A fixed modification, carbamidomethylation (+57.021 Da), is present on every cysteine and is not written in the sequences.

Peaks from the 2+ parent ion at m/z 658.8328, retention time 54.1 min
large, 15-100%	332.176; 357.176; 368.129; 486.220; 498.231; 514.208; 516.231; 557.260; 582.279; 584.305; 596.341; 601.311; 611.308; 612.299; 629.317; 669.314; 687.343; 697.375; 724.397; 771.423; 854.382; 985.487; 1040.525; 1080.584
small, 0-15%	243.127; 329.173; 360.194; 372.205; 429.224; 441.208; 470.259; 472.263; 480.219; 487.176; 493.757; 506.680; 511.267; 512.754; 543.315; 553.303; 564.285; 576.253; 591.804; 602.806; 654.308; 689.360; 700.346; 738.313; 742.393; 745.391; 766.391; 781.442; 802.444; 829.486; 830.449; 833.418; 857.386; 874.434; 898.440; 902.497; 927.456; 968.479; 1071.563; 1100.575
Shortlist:
1. ADIDTIINEIEA	90%
Modifications: none
Elemental formula: C56H93N13O23
Theoretical neutral mass: 1315.6507 Da
Explained intensity: 31%
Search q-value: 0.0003
Stretches of unproven order: A1-D4, N8-E9, I10-A12
Peak identities: 332.176 y3, 902.497 y8, 516.231 b5, 629.317 b6, 742.393 b7, 985.487 b9, 557.260 y5-H2O, 611.308 b6-H2O, 724.397 b7-H2O, 357.176 int. INE, 470.259 int. IINE, 486.220 int. NEIE

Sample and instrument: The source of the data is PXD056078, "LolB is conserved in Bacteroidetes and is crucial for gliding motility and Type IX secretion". The origin of the sample is Flavobacterium johnsoniae. Proteins were proteolysed with trypsin. Data acquired on timsTOF Pro.